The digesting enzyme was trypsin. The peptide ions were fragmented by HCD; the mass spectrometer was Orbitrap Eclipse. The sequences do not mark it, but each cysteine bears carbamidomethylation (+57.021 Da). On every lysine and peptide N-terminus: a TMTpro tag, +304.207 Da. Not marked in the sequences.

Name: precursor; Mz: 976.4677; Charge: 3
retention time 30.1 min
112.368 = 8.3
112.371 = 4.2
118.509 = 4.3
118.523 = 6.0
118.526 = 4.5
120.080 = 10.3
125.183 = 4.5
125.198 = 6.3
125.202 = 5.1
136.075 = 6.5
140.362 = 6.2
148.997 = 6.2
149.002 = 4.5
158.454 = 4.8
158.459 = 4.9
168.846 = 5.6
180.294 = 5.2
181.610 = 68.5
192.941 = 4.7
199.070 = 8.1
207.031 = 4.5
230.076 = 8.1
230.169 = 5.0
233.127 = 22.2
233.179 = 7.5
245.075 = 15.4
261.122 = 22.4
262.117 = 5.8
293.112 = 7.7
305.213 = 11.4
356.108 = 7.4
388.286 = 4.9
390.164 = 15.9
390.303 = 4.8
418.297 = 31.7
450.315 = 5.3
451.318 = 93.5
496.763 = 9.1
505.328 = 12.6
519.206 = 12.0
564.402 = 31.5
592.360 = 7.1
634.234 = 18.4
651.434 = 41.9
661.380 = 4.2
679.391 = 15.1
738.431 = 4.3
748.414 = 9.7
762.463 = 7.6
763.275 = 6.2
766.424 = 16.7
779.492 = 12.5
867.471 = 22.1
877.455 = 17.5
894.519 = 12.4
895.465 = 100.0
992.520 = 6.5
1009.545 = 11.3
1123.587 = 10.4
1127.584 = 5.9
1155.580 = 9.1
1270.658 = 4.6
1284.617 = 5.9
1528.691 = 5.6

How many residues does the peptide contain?
20 amino acid residues.

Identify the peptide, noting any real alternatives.
LSSSSEPYEEDEFNDDQSIK
Match confidence: 0.99
Runners-up: none in contention

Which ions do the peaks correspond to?
ion	m/z
imm F	120.080
imm Y	136.075
int ND	230.076
int PY-CO	233.127
int ED	245.075
int PY	261.122
int FN	262.117
int YE	293.112
tag ion	305.213
int EPY	390.164
a1	390.303
b1	418.297
y1	451.318
y6-NH3^2	496.763
b2	505.328
int EPYE	519.206
y2	564.402
b3	592.360
int PYEED	634.234
y3	651.434
b4-H2O	661.380
b4	679.391
a5	738.431
b5-H2O	748.414
y4-NH3	762.463
int PYEEDE	763.275
b5	766.424
y4	779.492
a6	867.471
b6-H2O	877.455
y5	894.519
b6	895.465
b7	992.520
y6	1009.545
y7	1123.587
a8	1127.584
b8	1155.580
y8	1270.658
b9	1284.617
b11	1528.691